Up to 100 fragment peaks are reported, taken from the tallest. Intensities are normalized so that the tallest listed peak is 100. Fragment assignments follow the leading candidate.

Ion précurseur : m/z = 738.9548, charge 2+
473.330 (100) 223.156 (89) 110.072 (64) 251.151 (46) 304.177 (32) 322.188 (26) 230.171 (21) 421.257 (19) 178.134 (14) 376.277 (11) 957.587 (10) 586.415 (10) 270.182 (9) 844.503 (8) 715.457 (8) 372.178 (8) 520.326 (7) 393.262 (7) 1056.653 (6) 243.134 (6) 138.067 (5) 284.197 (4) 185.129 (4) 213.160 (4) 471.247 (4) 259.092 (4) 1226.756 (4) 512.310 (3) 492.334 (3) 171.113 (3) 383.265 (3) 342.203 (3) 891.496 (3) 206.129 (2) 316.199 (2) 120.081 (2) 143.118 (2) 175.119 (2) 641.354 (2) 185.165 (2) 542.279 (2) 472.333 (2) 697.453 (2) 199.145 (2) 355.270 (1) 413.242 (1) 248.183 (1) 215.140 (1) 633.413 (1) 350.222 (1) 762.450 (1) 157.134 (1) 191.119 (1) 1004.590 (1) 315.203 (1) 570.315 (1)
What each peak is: 376.277 -> y1 +K[TMT6plex] | 473.330 -> y2 +P | 586.415 -> y3 +I | 715.457 -> y4 +E | 844.503 -> y5 +E | 957.587 -> y6 +L | 1056.653 -> y7 +V | 1226.756 -> y9 +AV | 251.151 -> b2 +HI | 322.188 -> b3 +A | 421.257 -> b4 +V | 520.326 -> b5 +V | 633.413 -> b6 +L | 762.450 -> b7 +E | 891.496 -> b8 +E | 1004.590 -> b9 +I | 697.453 -> y4-H2O | 304.177 -> b3-H2O | 223.156 -> a2 | 393.262 -> a4 | 492.334 -> a5 | 143.118 -> internal-AV-CO | 157.134 -> internal-IA-CO | 171.113 -> internal-AV | 185.129 -> internal-IA | 185.165 -> internal-VL-CO | 199.145 -> internal-VV | 213.160 -> internal-VL | 215.140 -> internal-LE-CO | 243.134 -> internal-LE | 259.092 -> internal-EE | 270.182 -> internal-AVV | 284.197 -> internal-IAV | 342.203 -> internal-VLE | 372.178 -> internal-LEE | 383.265 -> internal-IAVV | 471.247 -> internal-VLEE | 110.072 -> immonium H | 230.171 -> whole tag
Matches: {"HIAVVLEEIPK[TMT6plex]": "high, 99%"}
Modified residues: a TMT 6/10/11-plex tag on K11
Formula: C66[13C]4H118N15[15N]O18
Backbone bonds with an ion: 9 of 10
Taxon: Mus musculus
Measured neutral mass: 1475.895 Da

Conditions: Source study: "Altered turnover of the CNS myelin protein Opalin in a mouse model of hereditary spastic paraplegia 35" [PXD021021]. Sample: Mus musculus. Sample details: material: brain myelin; mixed conditions: wild type and FA2H knockout at 6, 13 and 17 months. Digestion: trypsin. Instrument = LTQ Orbitrap Velos. Fragments with a clear isotope pattern were recalculated as singly charged ions.